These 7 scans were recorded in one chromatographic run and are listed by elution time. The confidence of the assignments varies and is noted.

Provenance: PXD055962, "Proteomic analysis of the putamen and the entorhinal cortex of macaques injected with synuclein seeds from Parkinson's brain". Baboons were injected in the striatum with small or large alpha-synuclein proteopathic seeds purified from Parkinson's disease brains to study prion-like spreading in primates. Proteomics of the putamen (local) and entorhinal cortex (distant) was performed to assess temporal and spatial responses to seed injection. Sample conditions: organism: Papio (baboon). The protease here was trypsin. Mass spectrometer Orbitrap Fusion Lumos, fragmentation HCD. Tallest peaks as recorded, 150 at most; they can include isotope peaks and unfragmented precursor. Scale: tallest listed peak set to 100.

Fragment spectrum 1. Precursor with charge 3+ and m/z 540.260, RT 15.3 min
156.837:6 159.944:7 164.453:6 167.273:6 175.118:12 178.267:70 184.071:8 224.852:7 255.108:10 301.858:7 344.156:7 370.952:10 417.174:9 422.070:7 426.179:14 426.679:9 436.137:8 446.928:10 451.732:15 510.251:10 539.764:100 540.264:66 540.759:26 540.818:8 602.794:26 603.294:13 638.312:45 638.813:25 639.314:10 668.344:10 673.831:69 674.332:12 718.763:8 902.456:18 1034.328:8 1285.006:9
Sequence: GGSAAATSNPHHENIR
Estimated confidence: probable
Explained intensity: 50%; Order taken from the database: G1-A4, T7-N9, P10-H11, H12-I15
Marked peaks: 175.118 -> y1 | 184.071 -> b3-18 | 255.108 -> b4-18 | 344.156 -> b5 | 451.732 -> y7^2+ | 540.264 -> prec^3+ | 602.794 -> y10^2+ | 603.294 -> y10^2+ isotope | 638.312 -> y11^2+ | 638.813 -> y11^2+ isotope | 639.314 -> y11^2+ 2nd isotope | 668.344 -> y5 | 673.831 -> y12^2+ | 674.332 -> y12^2+ isotope | 902.456 -> y7

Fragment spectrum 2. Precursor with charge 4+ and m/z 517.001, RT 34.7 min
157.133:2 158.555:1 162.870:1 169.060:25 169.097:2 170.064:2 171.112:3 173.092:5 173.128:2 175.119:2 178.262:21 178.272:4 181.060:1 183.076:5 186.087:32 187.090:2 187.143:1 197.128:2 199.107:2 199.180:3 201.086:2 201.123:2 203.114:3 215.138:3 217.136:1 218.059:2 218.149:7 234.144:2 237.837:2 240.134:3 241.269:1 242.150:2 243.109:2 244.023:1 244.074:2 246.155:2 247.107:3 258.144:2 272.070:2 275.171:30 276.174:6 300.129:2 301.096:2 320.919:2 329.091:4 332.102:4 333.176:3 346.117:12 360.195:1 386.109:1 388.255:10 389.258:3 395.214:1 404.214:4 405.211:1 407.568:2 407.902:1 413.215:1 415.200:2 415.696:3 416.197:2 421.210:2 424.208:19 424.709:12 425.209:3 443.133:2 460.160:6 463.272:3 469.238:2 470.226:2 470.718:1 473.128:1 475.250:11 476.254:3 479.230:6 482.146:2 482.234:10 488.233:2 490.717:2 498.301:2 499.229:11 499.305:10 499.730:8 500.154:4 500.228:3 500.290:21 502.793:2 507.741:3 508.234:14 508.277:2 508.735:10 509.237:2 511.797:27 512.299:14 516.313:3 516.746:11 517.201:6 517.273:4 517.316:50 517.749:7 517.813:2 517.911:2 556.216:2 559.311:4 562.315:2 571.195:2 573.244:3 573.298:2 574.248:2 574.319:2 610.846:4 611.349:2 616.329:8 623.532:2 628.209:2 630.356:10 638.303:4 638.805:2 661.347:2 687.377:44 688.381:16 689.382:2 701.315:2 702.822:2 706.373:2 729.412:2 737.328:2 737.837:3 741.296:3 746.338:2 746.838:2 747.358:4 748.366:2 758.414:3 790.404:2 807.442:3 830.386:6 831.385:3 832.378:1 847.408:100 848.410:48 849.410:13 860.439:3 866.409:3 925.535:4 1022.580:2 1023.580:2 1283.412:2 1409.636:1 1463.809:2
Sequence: EKYPSHSFIGEESVAAGEK
Estimated confidence: probable
Explained intensity: 6%; Order taken from the database: E1-K2, P4-S7, F8-E11, G17-K19
Marked peaks: 240.134 -> b2-18 | 258.144 -> b2 | 333.176 -> y3 | 404.214 -> y4 | 415.200 -> b7^2+ | 421.210 -> b3 | 475.250 -> y5 | 476.254 -> y5 isotope | 574.319 -> y6 | 638.303 -> b11^2+ | 638.805 -> b11^2+ isotope | 661.347 -> y7 | 702.822 -> b12^2+ | 737.328 -> b13-18^2+ | 737.837 -> b13-17^2+ | 746.338 -> b13^2+ | 746.838 -> b13^2+ isotope | 790.404 -> y8

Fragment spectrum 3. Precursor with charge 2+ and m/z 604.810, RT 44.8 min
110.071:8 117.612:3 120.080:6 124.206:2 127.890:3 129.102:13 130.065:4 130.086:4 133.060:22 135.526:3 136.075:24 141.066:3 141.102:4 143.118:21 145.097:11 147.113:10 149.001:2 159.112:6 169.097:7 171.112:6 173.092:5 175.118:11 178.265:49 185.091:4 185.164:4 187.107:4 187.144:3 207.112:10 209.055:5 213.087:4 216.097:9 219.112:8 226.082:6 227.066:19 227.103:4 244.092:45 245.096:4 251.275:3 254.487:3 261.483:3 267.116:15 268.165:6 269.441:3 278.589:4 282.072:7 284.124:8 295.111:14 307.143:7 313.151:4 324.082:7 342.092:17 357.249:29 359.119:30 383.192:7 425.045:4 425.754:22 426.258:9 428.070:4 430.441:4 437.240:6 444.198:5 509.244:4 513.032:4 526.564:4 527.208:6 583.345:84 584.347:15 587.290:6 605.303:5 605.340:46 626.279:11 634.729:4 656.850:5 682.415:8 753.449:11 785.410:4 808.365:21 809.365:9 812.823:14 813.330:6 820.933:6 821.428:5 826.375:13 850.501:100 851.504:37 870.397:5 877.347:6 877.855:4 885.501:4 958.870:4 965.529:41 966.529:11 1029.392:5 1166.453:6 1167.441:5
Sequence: DQDPAVPEPLK
Estimated confidence: confident
Explained intensity: 56%; Order taken from the database: D1-Q2, P7-E8, P9-L10
Marked peaks: 129.102 -> y1-18 | 130.086 -> y1-17 | 141.102 -> PA-28 internal | 143.118 -> AV-28 internal | 147.113 -> y1 | 169.097 -> PA internal | 171.112 -> AV internal | 185.091 -> DP-28 internal | 213.087 -> DP internal | 216.097 -> a2 | 226.082 -> b2-18 | 227.066 -> b2-17 | 227.103 -> PE internal | 244.092 -> b2 | 245.096 -> b2 isotope | 268.165 -> PAV internal | 284.124 -> DPA internal | 342.092 -> b3-17 | 357.249 -> y3 | 359.119 -> b3 | 383.192 -> DPAV internal | 425.754 -> y8^2+ | 426.258 -> y8^2+ isotope | 437.240 -> PEPL internal | 527.208 -> b5 | 583.345 -> y5 | 584.347 -> y5 isotope | 626.279 -> b6 | 682.415 -> y6 | 753.449 -> y7 | 850.501 -> y8 | 851.504 -> y8 isotope | 965.529 -> y9 | 966.529 -> y9 isotope

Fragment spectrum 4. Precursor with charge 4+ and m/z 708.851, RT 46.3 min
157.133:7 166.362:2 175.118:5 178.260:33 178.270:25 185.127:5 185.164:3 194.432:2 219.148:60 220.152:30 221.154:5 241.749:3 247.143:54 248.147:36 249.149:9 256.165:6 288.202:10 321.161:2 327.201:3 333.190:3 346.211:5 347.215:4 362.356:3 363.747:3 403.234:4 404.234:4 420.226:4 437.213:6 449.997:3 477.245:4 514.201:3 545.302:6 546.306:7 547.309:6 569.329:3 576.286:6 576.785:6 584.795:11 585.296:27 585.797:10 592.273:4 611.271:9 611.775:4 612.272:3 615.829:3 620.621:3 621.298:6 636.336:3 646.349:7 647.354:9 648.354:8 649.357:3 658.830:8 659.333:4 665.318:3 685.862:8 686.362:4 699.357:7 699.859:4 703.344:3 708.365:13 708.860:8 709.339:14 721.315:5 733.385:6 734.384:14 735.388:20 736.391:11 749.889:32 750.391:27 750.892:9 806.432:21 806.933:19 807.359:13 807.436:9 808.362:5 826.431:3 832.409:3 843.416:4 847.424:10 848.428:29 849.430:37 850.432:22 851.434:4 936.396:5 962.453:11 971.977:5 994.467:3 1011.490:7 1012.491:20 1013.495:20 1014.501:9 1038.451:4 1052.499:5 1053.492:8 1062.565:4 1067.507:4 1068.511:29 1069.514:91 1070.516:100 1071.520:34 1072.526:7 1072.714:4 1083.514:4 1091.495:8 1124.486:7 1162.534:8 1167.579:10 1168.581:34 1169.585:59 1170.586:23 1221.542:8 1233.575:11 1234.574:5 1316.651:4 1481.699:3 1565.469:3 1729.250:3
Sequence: VEAHPENNRPIIQIPSTEGEGSGSWK
Estimated confidence: probable
Explained intensity: 19%; Order taken from the database: V1-H4, P5-I12, S16-T17, G19-E20, G21-S22, W25-K26
Marked peaks: 333.190 -> y2 | 420.226 -> y3 | 437.213 -> b4 | 477.245 -> y4 | 611.271 -> y12^2+ | 611.775 -> y12^2+ isotope | 612.272 -> y12^2+ 2nd isotope | 621.298 -> y6 | 685.862 -> b12^2+ | 686.362 -> b12^2+ isotope | 749.889 -> b13^2+ | 750.391 -> b13^2+ isotope | 750.892 -> b13^2+ 2nd isotope | 806.432 -> b14^2+ | 806.933 -> b14^2+ isotope | 807.359 -> y8 | 807.436 -> b14^2+ 2nd isotope | 808.362 -> y8 isotope | 936.396 -> y9 | 1124.486 -> y11 | 1169.585 -> b22-18^2+ | 1221.542 -> y12

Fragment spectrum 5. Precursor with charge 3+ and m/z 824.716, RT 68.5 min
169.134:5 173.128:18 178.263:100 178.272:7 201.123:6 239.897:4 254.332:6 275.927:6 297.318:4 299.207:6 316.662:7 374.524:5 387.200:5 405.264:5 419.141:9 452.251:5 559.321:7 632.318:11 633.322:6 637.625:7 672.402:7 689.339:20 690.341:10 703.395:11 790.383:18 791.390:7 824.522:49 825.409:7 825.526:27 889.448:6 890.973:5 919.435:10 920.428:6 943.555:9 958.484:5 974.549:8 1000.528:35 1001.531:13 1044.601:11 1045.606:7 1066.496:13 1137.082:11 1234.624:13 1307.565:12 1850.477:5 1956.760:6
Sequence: VGAVGDSGFVSSEDVFETGPAMASR
Estimated confidence: probable
Explained intensity: 23%; Order taken from the database: V1-F9, S11-D14, E17-T18, P20-R25
Marked peaks: 316.662 -> y6^2+ | 419.141 -> SSED internal | 632.318 -> y6 | 633.322 -> y6 isotope | 689.339 -> y7 | 690.341 -> y7 isotope | 790.383 -> b9 | 791.390 -> b9 isotope | 889.448 -> b10 | 919.435 -> y9 | 1066.496 -> y10 | 1307.565 -> b14

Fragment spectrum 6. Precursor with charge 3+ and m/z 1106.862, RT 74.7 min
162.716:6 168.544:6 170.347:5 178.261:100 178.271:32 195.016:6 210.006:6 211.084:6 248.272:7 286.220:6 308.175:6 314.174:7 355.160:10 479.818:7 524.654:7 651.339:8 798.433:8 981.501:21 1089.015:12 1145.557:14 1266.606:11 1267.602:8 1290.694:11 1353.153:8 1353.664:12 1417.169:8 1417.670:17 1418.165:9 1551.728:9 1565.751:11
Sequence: LDGSLETANEILDSASHDC(cam)PLVTQTYGAAAAK
Estimated confidence: possible
Marked peaks: 355.160 -> b4-18 | 651.339 -> y7 | 981.501 -> y10 | 1266.606 -> y24^2+ | 1290.694 -> y13 | 1417.169 -> y27^2+ | 1417.670 -> y27^2+ isotope | 1418.165 -> y27^2+ 2nd isotope | 1565.751 -> y15

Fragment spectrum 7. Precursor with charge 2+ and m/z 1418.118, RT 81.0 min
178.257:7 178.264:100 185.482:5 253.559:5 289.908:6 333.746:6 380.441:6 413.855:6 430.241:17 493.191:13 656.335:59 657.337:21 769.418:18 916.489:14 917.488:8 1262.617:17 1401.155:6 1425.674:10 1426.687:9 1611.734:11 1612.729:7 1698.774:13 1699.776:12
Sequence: TDFEVDSDDLSGEYSC(cam)VFLPEPTGR
Estimated confidence: probable
Explained intensity: 61%; Order taken from the database: T1-E4, V5-L10, G12-E13, S15-V17, P20-E21, P22-R25
Marked peaks: 430.241 -> y4 | 493.191 -> b4 | 656.335 -> y6 | 657.337 -> y6 isotope | 769.418 -> y7 | 916.489 -> y8 | 917.488 -> y8 isotope | 1262.617 -> y11 | 1425.674 -> y12 | 1426.687 -> y12 isotope | 1611.734 -> y14 | 1612.729 -> y14 isotope | 1698.774 -> y15 | 1699.776 -> y15 isotope